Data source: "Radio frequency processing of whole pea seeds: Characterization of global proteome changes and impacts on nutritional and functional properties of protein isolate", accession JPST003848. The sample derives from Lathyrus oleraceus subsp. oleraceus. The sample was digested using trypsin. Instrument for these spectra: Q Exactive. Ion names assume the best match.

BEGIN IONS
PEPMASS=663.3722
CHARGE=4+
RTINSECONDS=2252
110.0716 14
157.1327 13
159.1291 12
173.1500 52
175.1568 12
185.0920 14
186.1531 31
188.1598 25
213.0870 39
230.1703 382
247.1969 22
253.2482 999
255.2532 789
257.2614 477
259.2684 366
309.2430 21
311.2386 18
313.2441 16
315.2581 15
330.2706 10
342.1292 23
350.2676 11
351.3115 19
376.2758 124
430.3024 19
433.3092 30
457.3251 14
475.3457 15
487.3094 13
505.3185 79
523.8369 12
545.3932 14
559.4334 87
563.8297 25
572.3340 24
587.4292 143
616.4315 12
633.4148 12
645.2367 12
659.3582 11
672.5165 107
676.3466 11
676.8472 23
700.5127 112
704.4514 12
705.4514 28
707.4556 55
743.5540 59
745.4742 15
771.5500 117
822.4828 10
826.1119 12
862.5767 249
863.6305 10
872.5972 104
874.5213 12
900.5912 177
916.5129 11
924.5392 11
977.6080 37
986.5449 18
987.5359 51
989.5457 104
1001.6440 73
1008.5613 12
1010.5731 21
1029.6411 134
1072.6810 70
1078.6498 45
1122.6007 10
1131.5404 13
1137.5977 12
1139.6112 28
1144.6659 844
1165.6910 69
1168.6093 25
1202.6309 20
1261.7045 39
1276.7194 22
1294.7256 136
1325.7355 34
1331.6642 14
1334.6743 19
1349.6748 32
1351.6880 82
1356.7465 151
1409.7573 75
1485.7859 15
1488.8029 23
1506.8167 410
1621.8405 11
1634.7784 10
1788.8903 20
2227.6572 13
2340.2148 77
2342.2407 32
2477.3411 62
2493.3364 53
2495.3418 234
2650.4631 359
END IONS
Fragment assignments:
y1 376.2758
y2 505.3185
y3 862.5767
y4 977.6080
y5 1078.6498
y6 1165.6910
y7 1294.7256
y8 1409.7573
y9 1506.8167
y10 1621.8405
b1 587.4292
b2 700.5127
b3 771.5500
b4 900.5912
b5 1029.6411
b6 1144.6659
b8 1356.7465
b9 1485.7859
b12 1788.8903
y2-H2O 487.3094
y7-H2O 1276.7194
y9-H2O 1488.8029
b6-H2O++ 563.8297
a1 559.4334
a2 672.5165
a3 743.5540
a4 872.5972
a5 1001.6440
prec++ 1325.7355
prec 2650.4631
int(EDP) 342.1292
int(PDESTD) 645.2367
cleaved tag 230.1703
Peptide: (+229.16)-K(+229.16)LAEEDPDESTDK(+229.16)EK(+229.16), very strong
Modifications: a TMT 6/10/11-plex tag on the N-terminus, a TMT 6/10/11-plex tag on K1, a TMT 6/10/11-plex tag on K13 and a TMT 6/10/11-plex tag on K15; Elemental formula: C103[13C]16H196N22[15N]4O40; Monoisotopic mass: 2649.4520 Da; Explained intensity: 49%; Bonds covered: 14 of 14; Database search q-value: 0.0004